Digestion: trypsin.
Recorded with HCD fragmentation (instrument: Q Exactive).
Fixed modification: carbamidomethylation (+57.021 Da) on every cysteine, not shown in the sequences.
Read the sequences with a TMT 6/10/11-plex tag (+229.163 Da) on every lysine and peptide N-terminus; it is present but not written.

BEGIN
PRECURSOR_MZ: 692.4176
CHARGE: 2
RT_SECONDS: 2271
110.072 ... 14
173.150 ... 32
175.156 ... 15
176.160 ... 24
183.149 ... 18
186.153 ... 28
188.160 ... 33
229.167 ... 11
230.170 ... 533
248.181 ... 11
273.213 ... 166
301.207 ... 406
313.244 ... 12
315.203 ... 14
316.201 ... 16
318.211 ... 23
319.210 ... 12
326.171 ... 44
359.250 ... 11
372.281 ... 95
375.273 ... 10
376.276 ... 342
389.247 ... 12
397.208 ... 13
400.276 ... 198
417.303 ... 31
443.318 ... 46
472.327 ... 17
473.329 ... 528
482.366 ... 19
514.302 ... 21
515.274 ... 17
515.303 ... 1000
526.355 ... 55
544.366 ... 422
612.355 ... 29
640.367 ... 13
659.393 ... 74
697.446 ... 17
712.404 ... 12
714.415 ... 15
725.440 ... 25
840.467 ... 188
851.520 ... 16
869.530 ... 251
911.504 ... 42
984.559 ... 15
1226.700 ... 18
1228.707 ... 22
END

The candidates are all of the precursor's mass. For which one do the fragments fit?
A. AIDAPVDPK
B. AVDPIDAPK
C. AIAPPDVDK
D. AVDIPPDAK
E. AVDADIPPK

Candidate B. Matches (b and y ions) = 4 for A, 13 for B, 2 for C, 8 for D and 8 for E.

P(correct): 0.99
Peak annotations: 230.170 = intact tag, 273.213 = a1, 301.207 = b1, 326.171 = int(DPI), 359.250 = y1-NH3, 372.281 = a2, 376.276 = y1, 397.208 = int(PIDA), 400.276 = b2, 473.329 = y2, 515.303 = b3, 526.355 = y3-H2O, 544.366 = y3, 612.355 = b4, 659.393 = y4, 697.446 = a5, 725.440 = b5, 840.467 = b6, 851.520 = y6-H2O, 869.530 = y6, 911.504 = b7, 984.559 = y7